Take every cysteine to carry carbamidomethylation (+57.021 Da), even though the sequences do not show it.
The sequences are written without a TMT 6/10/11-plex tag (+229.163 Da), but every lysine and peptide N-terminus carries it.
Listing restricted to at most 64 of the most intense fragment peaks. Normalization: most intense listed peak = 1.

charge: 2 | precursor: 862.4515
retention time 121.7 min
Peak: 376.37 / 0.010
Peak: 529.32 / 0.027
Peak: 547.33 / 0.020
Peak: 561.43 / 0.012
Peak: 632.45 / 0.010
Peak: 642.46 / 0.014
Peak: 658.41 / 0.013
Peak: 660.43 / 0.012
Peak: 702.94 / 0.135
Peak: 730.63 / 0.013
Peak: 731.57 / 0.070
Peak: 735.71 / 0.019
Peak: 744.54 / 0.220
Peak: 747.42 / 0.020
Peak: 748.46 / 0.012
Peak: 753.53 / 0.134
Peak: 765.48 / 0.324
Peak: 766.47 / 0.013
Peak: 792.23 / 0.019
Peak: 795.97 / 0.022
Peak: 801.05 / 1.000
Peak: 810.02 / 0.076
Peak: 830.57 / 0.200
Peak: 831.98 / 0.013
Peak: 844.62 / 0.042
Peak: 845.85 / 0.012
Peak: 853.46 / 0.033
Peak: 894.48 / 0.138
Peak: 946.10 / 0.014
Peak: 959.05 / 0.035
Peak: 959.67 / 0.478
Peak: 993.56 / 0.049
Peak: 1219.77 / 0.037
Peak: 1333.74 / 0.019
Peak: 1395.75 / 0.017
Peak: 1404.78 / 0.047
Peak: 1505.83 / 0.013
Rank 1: VSDTVVEPYNATLS (secure, 99%)
Monoisotopic mass: 1722.8879 Da; Explained intensity: 43%; Backbone bonds with an ion: 8 of 13; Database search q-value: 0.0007
Peak annotations: 765.48 y7; 894.48 y8; 993.56 y9; 632.45 b4; 731.57 b5; 830.57 b6; 959.67 b7; 1219.77 b9; 1333.74 b10; 1404.78 b11; 1505.83 b12; 747.42 y7-H2O; 853.46 prec-H2O^2+; 766.47 y7 isotope

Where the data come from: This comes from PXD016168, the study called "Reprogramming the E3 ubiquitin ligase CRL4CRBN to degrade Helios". This sample is of Homo sapiens origin. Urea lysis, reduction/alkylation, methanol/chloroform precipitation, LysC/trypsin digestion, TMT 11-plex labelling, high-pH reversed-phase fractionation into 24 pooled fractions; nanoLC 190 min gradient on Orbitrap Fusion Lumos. The sample: run type: fraction series; strain: Jurkat; material: cells; health: T-cell acute lymphoblastic leukemia cell line; time: 4 hours; tmt channels: vehicle (DMSO) x3, ALV1 1 µM, ALV2 1 µM; fraction: 15. Digestion: trypsin. Setup: Orbitrap Fusion Lumos, CID. Fragment masses are of low resolution, good to about 0.5 m/z.